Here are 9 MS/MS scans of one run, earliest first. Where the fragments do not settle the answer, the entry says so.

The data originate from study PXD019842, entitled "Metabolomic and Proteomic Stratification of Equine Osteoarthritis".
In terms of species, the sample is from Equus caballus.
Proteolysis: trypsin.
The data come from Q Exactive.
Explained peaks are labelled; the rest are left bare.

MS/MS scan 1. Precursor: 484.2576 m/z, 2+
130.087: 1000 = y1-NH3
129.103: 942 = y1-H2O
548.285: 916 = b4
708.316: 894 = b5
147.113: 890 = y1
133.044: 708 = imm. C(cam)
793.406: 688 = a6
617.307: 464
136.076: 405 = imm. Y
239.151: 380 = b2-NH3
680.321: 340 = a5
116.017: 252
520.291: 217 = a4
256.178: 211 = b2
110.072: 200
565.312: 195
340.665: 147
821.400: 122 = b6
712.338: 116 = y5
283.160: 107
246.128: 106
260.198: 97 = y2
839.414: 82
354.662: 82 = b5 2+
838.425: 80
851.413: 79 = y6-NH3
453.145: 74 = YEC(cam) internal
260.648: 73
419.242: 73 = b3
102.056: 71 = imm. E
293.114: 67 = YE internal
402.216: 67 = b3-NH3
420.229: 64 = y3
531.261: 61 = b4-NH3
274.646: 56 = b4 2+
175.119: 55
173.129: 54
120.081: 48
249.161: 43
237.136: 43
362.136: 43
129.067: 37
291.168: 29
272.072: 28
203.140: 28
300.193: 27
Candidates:
#1 VRYEC(cam)IK (0.75)
#2 none of these (0.25)

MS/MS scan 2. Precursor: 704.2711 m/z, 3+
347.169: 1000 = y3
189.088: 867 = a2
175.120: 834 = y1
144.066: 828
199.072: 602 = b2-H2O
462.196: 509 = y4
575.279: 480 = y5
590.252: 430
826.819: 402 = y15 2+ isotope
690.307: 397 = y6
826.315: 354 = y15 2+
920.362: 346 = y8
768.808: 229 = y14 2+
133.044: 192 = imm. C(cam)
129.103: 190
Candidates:
#1 DTDQDGRGDAC(cam)DDDIDGDR (0.90)

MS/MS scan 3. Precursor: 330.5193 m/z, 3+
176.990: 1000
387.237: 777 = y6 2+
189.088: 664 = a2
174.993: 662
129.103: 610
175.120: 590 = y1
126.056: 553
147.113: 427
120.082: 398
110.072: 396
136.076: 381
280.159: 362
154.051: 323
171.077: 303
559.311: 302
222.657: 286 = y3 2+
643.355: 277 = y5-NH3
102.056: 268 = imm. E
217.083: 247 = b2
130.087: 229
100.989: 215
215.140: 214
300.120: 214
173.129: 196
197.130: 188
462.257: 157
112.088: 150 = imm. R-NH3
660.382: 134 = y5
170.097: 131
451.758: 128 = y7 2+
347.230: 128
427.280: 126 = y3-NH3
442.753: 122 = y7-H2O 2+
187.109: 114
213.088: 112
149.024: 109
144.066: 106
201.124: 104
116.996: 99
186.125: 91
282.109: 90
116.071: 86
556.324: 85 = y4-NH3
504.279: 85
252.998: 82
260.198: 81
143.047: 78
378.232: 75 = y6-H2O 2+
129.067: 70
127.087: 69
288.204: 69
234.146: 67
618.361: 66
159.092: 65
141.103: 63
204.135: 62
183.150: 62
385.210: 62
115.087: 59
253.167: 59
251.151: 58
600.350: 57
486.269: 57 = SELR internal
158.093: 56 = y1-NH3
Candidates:
#1 SEISELRR (0.90)

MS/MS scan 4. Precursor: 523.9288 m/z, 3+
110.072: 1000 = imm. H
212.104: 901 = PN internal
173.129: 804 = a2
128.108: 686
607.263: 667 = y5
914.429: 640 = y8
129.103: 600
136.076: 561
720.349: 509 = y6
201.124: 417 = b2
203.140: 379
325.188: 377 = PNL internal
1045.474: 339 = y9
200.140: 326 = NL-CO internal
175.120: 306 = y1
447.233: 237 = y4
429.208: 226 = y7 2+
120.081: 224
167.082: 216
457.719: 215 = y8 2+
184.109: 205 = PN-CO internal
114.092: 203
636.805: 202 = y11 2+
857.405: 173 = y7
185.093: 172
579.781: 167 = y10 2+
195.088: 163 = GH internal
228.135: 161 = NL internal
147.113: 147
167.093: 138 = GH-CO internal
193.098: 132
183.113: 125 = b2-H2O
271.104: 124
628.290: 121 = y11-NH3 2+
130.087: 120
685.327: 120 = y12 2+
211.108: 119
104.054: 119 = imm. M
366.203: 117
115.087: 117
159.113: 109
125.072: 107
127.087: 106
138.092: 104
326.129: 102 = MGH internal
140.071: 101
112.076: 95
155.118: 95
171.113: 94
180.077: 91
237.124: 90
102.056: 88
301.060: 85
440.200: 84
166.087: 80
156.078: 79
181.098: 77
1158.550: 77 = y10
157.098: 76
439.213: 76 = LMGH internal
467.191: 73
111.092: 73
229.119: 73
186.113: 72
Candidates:
#1 VTPNLMGHLC(cam)GNTR (0.99)

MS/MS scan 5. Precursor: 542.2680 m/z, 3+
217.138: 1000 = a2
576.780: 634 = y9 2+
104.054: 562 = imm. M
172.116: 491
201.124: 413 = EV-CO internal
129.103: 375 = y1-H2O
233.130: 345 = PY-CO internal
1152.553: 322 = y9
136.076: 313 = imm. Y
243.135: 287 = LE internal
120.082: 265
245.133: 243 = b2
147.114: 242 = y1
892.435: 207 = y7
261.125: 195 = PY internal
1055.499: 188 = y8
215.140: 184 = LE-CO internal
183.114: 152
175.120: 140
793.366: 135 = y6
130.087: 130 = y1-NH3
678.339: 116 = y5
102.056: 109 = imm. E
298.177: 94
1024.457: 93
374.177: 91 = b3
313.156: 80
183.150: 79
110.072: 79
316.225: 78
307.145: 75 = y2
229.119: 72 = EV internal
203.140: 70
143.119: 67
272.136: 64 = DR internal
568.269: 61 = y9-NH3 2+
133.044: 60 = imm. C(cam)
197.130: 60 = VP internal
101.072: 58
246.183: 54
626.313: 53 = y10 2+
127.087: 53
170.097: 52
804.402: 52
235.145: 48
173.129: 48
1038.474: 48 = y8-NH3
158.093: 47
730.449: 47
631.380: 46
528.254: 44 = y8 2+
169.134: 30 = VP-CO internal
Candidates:
#1 MLEVPYVDRNTC(cam)K (0.99)

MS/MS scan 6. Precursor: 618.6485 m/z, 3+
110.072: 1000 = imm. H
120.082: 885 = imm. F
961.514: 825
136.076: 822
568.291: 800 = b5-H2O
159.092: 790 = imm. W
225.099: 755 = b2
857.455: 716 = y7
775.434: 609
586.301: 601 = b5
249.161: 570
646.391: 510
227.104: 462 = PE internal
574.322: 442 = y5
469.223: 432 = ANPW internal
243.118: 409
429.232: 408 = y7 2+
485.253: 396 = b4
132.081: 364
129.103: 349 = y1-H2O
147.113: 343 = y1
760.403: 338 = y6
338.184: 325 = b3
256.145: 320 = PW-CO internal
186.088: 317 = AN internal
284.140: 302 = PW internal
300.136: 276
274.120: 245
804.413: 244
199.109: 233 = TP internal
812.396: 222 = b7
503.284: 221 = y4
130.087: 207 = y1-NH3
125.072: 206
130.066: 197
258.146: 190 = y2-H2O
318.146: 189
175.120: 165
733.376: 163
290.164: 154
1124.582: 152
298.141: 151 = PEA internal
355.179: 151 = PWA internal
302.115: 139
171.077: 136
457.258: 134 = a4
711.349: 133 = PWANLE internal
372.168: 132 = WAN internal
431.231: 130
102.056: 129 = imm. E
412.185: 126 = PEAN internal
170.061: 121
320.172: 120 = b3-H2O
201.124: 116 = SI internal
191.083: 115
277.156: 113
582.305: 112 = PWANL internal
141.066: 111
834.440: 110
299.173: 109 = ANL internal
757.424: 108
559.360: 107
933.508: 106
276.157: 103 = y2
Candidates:
#1 HSIFTPEANPWANLEK (0.99)

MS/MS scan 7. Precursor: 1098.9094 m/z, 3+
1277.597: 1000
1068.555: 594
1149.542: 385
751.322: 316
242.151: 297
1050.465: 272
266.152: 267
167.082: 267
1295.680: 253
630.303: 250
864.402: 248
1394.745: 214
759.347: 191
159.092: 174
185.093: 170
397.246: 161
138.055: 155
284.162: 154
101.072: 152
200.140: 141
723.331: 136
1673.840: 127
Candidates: none found

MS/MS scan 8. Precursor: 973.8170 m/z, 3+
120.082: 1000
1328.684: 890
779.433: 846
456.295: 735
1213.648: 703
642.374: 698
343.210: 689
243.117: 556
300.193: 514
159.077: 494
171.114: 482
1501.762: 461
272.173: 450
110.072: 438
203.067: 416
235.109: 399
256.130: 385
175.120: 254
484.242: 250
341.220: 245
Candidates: unknown
Some peaks fit a peptide that may have been co-isolated: TGLDSPTGIDFSDITANSFTVHWIAPR/3 at m/z 973.48, with b2 159.08, y1 175.12, y2 272.17, y3 343.21, y4 456.30, y5 642.37, y6 779.43, y10 1213.65

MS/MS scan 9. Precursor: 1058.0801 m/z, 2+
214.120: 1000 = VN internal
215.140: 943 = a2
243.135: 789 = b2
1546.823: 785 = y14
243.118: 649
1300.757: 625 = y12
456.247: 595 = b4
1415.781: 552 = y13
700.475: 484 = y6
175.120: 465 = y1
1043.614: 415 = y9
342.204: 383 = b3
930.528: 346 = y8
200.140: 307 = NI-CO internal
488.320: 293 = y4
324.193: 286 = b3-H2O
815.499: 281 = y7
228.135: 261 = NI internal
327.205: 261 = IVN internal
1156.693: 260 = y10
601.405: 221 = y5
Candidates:
#1 EIVNIMDGSLIDDVISLIR (0.99)